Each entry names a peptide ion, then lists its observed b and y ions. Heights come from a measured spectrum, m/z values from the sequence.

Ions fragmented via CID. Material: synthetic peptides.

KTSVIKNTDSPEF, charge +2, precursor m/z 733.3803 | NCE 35
230.150, 3 b2
295.129, 3 y2
317.182, 1 b3
392.182, 68 y3
416.250, 10 b4
479.214, 38 y4
494.277, 5 b9(2+)
529.334, 35 b5
537.793, 1 b10(2+)
575.293, 2 y10(2+)
586.320, 11 b11(2+)
594.241, 4 y5
618.809, 1 y11(2+)
650.841, 64 b12(2+)
657.429, 26 b6
669.333, 5 y12(2+)
695.288, 7 y6
771.472, 6 b7
809.331, 15 y7
872.520, 11 b8
937.426, 53 y8
987.547, 74 b9
1050.510, 37 y9
1074.579, 100 b10
1149.579, 8 y10
1171.632, 1 b11
1236.611, 32 y11
1300.674, 1 b12
1337.658, 34 y12

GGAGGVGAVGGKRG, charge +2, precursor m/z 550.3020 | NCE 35
232.140, 3 y2
243.109, 2 b4
300.130, 7 b5
351.206, 5 y8(2+)
360.235, 2 y3
399.199, 10 b6
400.741, 6 y9(2+)
417.257, 8 y4
429.251, 12 y10(2+)
456.220, 2 b7
457.762, 33 y11(2+)
474.278, 41 y5
493.281, 13 y12(2+)
512.786, 22 b13(2+)
521.791, 7 y13(2+)
527.257, 7 b8
573.347, 27 y6
626.326, 5 b9
644.384, 16 y7
683.347, 2 b10
701.405, 100 y8
800.474, 8 y9
857.495, 7 y10
868.464, 2 b12
914.517, 5 y11

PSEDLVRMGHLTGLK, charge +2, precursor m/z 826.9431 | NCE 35
260.197, 3 y2
314.135, 3 b3
317.218, 9 y3
418.266, 26 y4
429.162, 17 b4
493.242, 1 b9(2+)
531.350, 20 y5
542.246, 7 b5
556.324, 3 y10(2+)
561.772, 10 b10(2+)
612.866, 25 y11(2+)
618.314, 19 b11(2+)
641.314, 8 b6
668.409, 21 y6
670.379, 32 y12(2+)
697.348, 71 b13(2+)
725.430, 22 y7
734.901, 12 y13(2+)
753.890, 100 b14(2+)
778.417, 21 y14(2+)
797.415, 43 b7
856.471, 13 y8
928.456, 14 b8
985.477, 19 b9
1012.572, 25 y9
1111.641, 11 y10
1122.536, 26 b10
1224.724, 15 y11
1235.620, 32 b11
1336.668, 7 b12
1339.751, 3 y12
1393.689, 6 b13
1468.794, 1 y13
1506.773, 5 b14

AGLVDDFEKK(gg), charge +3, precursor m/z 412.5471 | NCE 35
129.066, 3 b2
242.150, 13 b3
261.156, 2 y1
333.184, 4 y4(2+)
341.218, 7 b4
389.251, 5 y2
390.698, 3 y5(2+)
448.211, 35 y6(2+)
456.245, 1 b5
497.746, 100 y7(2+)
518.293, 4 y3
554.288, 28 y8(2+)
571.272, 2 b6
582.798, 27 y9(2+)
665.362, 4 y4
780.389, 3 y5
895.416, 3 y6

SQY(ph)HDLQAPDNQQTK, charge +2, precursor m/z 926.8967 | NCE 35
376.219, 2 y3
459.128, 5 b3
504.278, 3 y4
560.727, 2 b9(2+)
596.186, 6 b4
618.321, 28 y5
675.262, 2 b11(2+)
697.837, 5 y12(2+)
711.213, 26 b5
733.348, 3 y6
739.291, 2 b12(2+)
803.320, 1 b13(2+)
819.351, 19 y13(2+)
824.297, 28 b6
830.400, 100 y7
853.844, 9 b14(2+)
883.381, 8 y14(2+)
901.437, 58 y8
952.356, 56 b7
1023.393, 88 b8
1029.496, 12 y9
1120.446, 1 b9
1142.580, 24 y10
1235.473, 25 b10
1257.607, 12 y11
1349.516, 5 b11
1394.666, 9 y12
1477.574, 5 b12
1605.633, 4 b13

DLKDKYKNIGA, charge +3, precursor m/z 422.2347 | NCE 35
147.076, 4 y2
229.118, 9 b2
251.653, 2 y5(2+)
260.160, 9 y3
333.184, 4 y6(2+)
357.213, 17 b3
374.203, 2 y4
382.203, 2 b6(2+)
397.232, 6 y7(2+)
454.745, 2 y8(2+)
472.240, 2 b4
502.298, 20 y5
503.272, 6 b8(2+)
518.793, 100 y9(2+)
559.814, 5 b9(2+)
575.335, 8 y10(2+)
665.362, 2 y6
763.398, 4 b6
793.457, 5 y7
891.493, 2 b7

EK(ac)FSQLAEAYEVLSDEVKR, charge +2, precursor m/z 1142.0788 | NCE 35
402.282, 6 y3
447.224, 3 b3
531.325, 29 y4
534.256, 1 b4
646.352, 14 y5
662.314, 3 b5
669.814, 1 b11(2+)
733.384, 50 y6
754.883, 2 y13(2+)
775.398, 9 b6
775.891, 3 b13(2+)
811.425, 9 y14(2+)
846.468, 70 y7
875.455, 4 y15(2+)
876.920, 3 b15(2+)
918.971, 15 y16(2+)
941.441, 2 b16(2+)
945.536, 49 y8
975.478, 10 b8
992.505, 32 y17(2+)
1046.515, 15 b9
1055.023, 1 b18(2+)
1074.579, 63 y9
1077.557, 19 y18(2+)
1209.579, 10 b10
1237.642, 78 y10
1308.679, 100 y11
1338.621, 12 b11
1437.690, 88 b12
1508.759, 97 y13
1550.774, 9 b13
1621.843, 39 y14
1749.902, 8 y15
1752.833, 5 b15
1836.934, 13 y16
1881.875, 1 b16
1980.944, 2 b17
1984.002, 7 y17

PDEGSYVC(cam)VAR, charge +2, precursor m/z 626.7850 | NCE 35
213.087, 33 b2
246.156, 16 y2
342.130, 35 b3
345.224, 13 y3
384.197, 1 y6(2+)
399.151, 23 b4
427.713, 3 y7(2+)
456.224, 6 y8(2+)
486.183, 19 b5
505.255, 100 y4
520.745, 6 y9(2+)
578.259, 3 y10(2+)
604.324, 97 y5
649.246, 13 b6
748.315, 22 b7
767.387, 90 y6
854.419, 48 y7
908.345, 4 b8
911.440, 100 y8
1007.414, 13 b9
1040.483, 90 y9
1078.451, 8 b10
1155.510, 35 y10

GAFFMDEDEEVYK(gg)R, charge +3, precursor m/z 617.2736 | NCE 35
276.134, 8 b3
340.198, 1 y4(2+)
417.257, 2 y2
423.203, 5 b4
469.241, 1 y6(2+)
526.754, 4 y7(2+)
554.243, 5 b5
580.320, 8 y3
591.275, 4 y8(2+)
648.789, 26 y9(2+)
679.389, 2 y4
714.309, 77 y10(2+)
787.843, 100 y11(2+)
861.377, 24 y12(2+)

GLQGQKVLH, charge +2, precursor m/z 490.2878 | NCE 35
156.077, 29 y1
171.113, 9 b2
269.161, 14 y2
299.171, 11 b3
341.206, 4 y6(2+)
356.193, 8 b4
368.229, 9 y3
405.235, 57 y7(2+)
412.753, 51 b8(2+)
461.777, 15 y8(2+)
484.251, 69 b5
496.324, 3 y4
612.346, 7 b6
624.383, 7 y5
681.404, 70 y6
711.415, 21 b7
809.463, 11 y7
824.499, 100 b8

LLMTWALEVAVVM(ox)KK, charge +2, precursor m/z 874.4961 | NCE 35
275.208, 4 y2
358.216, 11 b3
422.243, 19 y3
459.264, 9 b4
460.268, 2 y8(2+)
521.312, 30 y4
552.328, 2 y10(2+)
620.380, 28 y5
645.343, 23 b5
691.417, 53 y6
695.892, 36 y12(2+)
716.380, 15 b6
761.412, 58 y13(2+)
790.486, 47 y7
801.443, 21 b14(2+)
817.954, 28 y14(2+)
829.464, 34 b7
919.528, 66 y8
958.507, 13 b8
1032.612, 68 y9
1057.575, 11 b9
1103.649, 100 y10
1128.612, 15 b10
1227.681, 9 b11
1289.729, 32 y11
1326.749, 13 b12
1390.776, 17 y12
1473.784, 2 b13
1521.817, 8 y13

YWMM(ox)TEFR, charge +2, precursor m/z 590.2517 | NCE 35
322.187, 31 y2
350.150, 41 b2
415.680, 4 y6(2+)
451.230, 4 y3
481.190, 5 b3
508.720, 10 y7(2+)
552.278, 11 y4
628.226, 5 b4
699.313, 20 y5
729.273, 2 b5
830.354, 100 y6
858.316, 5 b6
1005.384, 2 b7
1016.433, 3 y7

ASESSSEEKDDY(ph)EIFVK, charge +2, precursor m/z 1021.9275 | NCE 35
375.151, 10 b4
393.250, 33 y3
462.183, 7 b5
468.201, 9 b9(2+)
506.334, 17 y4
525.715, 5 b10(2+)
554.734, 5 y8(2+)
583.228, 4 b11(2+)
618.781, 3 y9(2+)
635.376, 11 y5
678.258, 6 b7
683.302, 8 y10(2+)
704.743, 25 b12(2+)
747.824, 7 y11(2+)
769.264, 58 b13(2+)
791.340, 21 y12(2+)
807.300, 19 b8
825.806, 24 b14(2+)
834.856, 40 y13(2+)
878.406, 100 y6
899.341, 28 b15(2+)
935.395, 21 b9
942.893, 13 y15(2+)
948.875, 31 b16(2+)
986.409, 57 y16(2+)
993.433, 52 y7
1050.422, 18 b10
1108.460, 30 y8
1165.449, 41 b11
1236.555, 49 y9
1365.597, 12 y10
1408.479, 10 b12
1494.640, 2 y11
1537.521, 30 b13
1581.672, 15 y12
1650.605, 35 b14
1668.704, 9 y13
1755.736, 7 y14
1797.674, 29 b15
1896.742, 20 b16

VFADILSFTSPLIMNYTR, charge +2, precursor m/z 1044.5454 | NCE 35
433.208, 7 b4
439.230, 3 y3
546.292, 8 b5
547.787, 4 y9(2+)
553.273, 17 y4
598.311, 1 y10(2+)
659.376, 15 b6
671.845, 2 y11(2+)
684.313, 43 y5
746.408, 9 b7
771.903, 3 y13(2+)
797.397, 18 y6
885.958, 9 y15(2+)
893.477, 23 b8
910.482, 4 y7
921.477, 12 y16(2+)
994.524, 17 b9
1007.534, 100 y8
1081.556, 9 b10
1094.566, 70 y9
1178.609, 4 b11
1195.614, 62 y10
1291.693, 5 b12
1342.682, 31 y11
1404.777, 14 b13
1429.714, 56 y12
1535.818, 5 b14
1542.798, 21 y13
1649.861, 5 b15
1655.883, 2 y14
1812.924, 4 b16
1913.972, 6 b17